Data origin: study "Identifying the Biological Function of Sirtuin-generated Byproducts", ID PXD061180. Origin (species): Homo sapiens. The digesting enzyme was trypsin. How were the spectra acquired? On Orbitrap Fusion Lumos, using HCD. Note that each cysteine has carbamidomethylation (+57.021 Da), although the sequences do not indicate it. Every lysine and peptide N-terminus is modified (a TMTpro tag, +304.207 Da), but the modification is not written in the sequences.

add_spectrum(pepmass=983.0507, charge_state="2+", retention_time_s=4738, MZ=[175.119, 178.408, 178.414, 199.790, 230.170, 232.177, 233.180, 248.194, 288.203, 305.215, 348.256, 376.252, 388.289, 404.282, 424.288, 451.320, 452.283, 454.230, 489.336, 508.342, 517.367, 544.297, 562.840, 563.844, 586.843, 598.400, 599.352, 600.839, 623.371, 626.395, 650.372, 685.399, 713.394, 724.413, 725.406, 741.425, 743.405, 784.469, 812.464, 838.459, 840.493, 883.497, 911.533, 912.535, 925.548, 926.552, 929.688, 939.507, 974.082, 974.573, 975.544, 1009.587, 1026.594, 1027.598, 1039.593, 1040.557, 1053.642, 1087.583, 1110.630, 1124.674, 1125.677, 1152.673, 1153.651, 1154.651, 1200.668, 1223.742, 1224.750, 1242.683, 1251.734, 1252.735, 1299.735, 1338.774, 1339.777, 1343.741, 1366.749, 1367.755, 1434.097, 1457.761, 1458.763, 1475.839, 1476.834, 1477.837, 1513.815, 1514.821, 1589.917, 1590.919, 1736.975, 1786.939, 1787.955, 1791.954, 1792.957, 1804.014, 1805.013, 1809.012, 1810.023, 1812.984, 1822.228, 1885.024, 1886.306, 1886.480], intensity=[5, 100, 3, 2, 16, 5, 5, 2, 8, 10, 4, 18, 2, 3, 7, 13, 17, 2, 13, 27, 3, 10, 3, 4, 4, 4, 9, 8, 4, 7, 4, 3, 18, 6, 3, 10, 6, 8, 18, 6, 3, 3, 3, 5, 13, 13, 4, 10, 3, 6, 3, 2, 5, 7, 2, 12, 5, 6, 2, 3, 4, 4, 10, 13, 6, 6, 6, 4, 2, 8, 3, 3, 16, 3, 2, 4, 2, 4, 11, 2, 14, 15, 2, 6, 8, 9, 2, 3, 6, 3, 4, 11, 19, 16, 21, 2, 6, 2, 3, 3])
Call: FFNVLTTNTDGK, 99%
Elemental formula: C77[13C]14H143N17[15N]4O26; Calculated monoisotopic mass: 1964.0864 Da; Mass error: +0.2 ppm; Protein's organism: Homo sapiens; Residues whose order the peaks leave open: none
Peak annotations:
ion	m/z
cleaved tag	305.215
a1	424.288
y1	451.320
b1	452.283
y2	508.342
b2	599.352
y3	623.371
a3	685.399
b3	713.394
y4	724.413
a4	784.469
b4	812.464
y5	838.459
b5	925.548
b5 13C	926.552
y6	939.507
b6	1026.594
y7	1040.557
y10	1366.749
b10	1457.761
y11	1513.815